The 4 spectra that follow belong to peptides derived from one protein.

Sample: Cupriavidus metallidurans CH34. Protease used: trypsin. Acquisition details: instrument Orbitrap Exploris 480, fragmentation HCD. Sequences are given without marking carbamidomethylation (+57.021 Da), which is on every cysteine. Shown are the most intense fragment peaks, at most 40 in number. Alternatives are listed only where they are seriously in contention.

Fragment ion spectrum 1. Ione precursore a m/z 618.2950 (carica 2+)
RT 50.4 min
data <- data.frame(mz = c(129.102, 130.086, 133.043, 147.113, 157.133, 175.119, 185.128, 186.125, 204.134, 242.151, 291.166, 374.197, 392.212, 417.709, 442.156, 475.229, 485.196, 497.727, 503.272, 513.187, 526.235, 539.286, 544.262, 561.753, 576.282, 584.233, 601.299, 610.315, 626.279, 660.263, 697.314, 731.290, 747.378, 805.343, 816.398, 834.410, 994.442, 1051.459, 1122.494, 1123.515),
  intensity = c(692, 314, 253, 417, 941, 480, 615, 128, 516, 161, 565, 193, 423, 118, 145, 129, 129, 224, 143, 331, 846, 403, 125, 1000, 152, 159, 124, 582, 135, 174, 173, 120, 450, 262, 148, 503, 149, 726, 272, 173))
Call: LAGCSHAFTSGK (99%)
Explained peaks: [(561.753, "y11²⁺"), (157.133, "a2"), (526.235, "y10²⁺"), (1051.459, "y10"), (129.102, "y1-H2O"), (185.128, "b2"), (610.315, "y6"), (291.166, "y3"), (204.134, "y2"), (834.410, "y8"), (747.378, "y7"), (392.212, "y4"), (147.113, "y1"), (539.286, "y5"), (130.086, "y1-NH3"), (1122.494, "y11"), (133.043, "imm C(cam)"), (497.727, "y9²⁺"), (374.197, "y7²⁺"), (697.314, "b7"), (242.151, "b3"), (994.442, "y9"), (816.398, "y8-H2O"), (626.279, "b6"), (186.125, "y2-H2O"), (417.709, "y8²⁺")]

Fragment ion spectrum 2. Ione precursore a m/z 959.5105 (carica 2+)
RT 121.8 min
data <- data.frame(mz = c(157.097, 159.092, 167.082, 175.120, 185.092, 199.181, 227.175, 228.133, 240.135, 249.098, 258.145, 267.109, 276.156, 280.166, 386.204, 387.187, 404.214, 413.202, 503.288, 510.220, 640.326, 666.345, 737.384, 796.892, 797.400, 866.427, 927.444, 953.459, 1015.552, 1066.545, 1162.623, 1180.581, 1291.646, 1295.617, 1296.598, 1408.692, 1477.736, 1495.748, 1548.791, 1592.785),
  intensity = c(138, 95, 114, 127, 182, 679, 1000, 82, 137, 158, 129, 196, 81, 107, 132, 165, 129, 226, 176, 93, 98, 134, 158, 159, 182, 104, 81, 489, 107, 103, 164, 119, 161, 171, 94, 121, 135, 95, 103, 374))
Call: LLVPSLDNLSEAYVQEK (99%)
Explained peaks: [(227.175, "b2"), (199.181, "a2"), (953.459, "y8"), (1592.785, "y14"), (413.202, "int. PSLD"), (797.400, "y14²⁺ 13C"), (185.092, "int. PS"), (503.288, "y4"), (1295.617, "y11"), (387.187, "y3-NH3"), (796.892, "y14²⁺"), (737.384, "y6"), (157.097, "int. PS-CO"), (1477.736, "y13-H2O"), (666.345, "y5"), (386.204, "y3-H2O"), (404.214, "y3"), (258.145, "y2-H2O"), (1408.692, "y12"), (1180.581, "y10"), (167.082, "int. PS-H2O"), (866.427, "y7"), (1066.545, "y9"), (1495.748, "y13"), (228.133, "int. NL"), (276.156, "y2")]

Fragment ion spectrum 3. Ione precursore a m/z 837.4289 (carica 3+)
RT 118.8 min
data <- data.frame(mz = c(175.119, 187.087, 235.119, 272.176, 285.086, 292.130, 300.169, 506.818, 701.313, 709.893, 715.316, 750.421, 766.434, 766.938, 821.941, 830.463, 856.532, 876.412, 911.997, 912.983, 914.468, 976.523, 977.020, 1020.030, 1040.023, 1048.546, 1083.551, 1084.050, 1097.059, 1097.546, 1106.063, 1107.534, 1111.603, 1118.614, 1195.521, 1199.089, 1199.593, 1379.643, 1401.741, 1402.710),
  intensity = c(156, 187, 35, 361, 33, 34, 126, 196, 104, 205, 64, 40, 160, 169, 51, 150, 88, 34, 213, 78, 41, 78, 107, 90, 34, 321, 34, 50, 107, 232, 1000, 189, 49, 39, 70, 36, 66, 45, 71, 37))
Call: LWN[+0.9840]GSEYQLGSFDRPAVTLTVR (99%)
Explained peaks: [(1106.063, "y20²⁺"), (272.176, "a2"), (1048.546, "y19²⁺"), (1097.546, "y20-NH3²⁺"), (911.997, "y16²⁺"), (709.893, "y13²⁺"), (506.818, "y9²⁺"), (766.938, "y14²⁺ 13C"), (766.434, "y14²⁺"), (175.119, "y1"), (830.463, "y15²⁺"), (300.169, "b2"), (1097.059, "y20-H2O²⁺"), (977.020, "y17²⁺ 13C"), (1020.030, "y18²⁺"), (856.532, "y8"), (976.523, "y17²⁺"), (1401.741, "y13-NH3"), (1199.593, "y21²⁺ 13C"), (821.941, "y15-NH3²⁺"), (1199.089, "y21²⁺"), (876.412, "b15²⁺"), (292.130, "int. YQ"), (1040.023, "y19-NH3²⁺")]

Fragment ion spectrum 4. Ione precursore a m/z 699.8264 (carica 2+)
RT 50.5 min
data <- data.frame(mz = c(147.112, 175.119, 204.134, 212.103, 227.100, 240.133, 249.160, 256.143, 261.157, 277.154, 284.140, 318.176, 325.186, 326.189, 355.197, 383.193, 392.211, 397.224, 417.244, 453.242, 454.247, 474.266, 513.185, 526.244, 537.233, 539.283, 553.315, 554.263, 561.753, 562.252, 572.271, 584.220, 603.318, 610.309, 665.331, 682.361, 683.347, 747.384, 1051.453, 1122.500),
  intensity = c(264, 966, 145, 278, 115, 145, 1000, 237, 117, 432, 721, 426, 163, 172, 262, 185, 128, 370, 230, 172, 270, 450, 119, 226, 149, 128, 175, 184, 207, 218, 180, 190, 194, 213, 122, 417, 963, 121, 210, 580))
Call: YLAGCSHAFTSGK (99%)
Explained peaks: [(249.160, "a2"), (1122.500, "y11"), (277.154, "b2"), (147.112, "y1"), (562.252, "y11²⁺ 13C"), (1051.453, "y10"), (561.753, "y11²⁺"), (204.134, "y2"), (539.283, "y5"), (392.211, "y4"), (747.384, "y7")]

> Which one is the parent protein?
Cyclopropane-fatty-acyl-phospholipid synthase (cfa, Q1LK06).

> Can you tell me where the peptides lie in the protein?
LWNGSEYQLGSFDRPAVTLTVR (30-51), LLVPSLDNLSEAYVQEK (59-75), YLAGCSHAFTSGK (367-379), LAGCSHAFTSGK (368-379).

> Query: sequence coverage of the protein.
13% (52 of 413 residues).